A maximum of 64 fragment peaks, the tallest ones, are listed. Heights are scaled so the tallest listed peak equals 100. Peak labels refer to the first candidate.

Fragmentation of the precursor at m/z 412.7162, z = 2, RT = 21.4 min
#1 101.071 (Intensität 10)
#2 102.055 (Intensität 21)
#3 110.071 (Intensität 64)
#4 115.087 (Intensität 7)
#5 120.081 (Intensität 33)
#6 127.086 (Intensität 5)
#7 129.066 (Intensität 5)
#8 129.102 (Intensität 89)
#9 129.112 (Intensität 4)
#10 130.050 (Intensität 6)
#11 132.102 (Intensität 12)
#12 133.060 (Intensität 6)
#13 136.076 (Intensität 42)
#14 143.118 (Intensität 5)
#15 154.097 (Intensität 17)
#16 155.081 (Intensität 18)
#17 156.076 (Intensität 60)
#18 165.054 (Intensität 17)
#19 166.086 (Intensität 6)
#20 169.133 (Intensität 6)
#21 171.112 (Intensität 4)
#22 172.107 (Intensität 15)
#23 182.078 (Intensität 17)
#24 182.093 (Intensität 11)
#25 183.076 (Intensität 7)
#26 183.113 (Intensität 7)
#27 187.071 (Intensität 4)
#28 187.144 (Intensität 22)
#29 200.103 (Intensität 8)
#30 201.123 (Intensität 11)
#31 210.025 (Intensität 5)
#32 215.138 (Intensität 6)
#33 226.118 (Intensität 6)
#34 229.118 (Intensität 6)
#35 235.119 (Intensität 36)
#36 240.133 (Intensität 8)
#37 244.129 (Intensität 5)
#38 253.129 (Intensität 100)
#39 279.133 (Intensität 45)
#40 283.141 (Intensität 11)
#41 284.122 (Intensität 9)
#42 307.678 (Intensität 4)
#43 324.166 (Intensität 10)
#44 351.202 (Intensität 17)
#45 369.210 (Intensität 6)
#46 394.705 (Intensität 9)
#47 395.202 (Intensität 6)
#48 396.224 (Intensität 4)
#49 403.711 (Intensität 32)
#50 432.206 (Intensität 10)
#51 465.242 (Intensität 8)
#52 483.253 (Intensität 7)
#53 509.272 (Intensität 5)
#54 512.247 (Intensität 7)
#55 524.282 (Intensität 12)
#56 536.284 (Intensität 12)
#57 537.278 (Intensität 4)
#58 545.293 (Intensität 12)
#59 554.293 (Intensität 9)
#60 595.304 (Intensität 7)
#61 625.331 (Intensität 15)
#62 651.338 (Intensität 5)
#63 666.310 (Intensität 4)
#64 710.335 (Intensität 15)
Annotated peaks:
156.076 y1+
253.129 y2+
324.166 y3+
524.282 y5+
625.331 y6+
200.103 b2+
235.119 y2-H2O+
182.093 b2-H2O+
183.076 b2-NH3+
283.141 b3-H2O+
284.122 b3-NH3+
396.224 b4-H2O+
483.253 b5-H2O+
554.293 b6-H2O+
101.071 a1+
172.107 a2+
403.711 precursor-H2O++
369.210 internal ISAP
110.071 immonium H
Proposed peptide: QATISAPH (confidence 0.99)
PTMs: none
Chemical formula: C35H57N11O12
Mass error: -1.2 ppm
Cleavages seen: 5 of 7
Species: Homo sapiens
Neutral mass: 823.418 Da
Peptide ends: one end was not made by the enzyme

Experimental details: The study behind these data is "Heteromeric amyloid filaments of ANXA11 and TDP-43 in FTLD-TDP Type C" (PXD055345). Sampled organism(s): Homo sapiens. Peptides were produced with chymotrypsin as the protease. Data were collected with HCD fragmentation on Q Exactive Plus.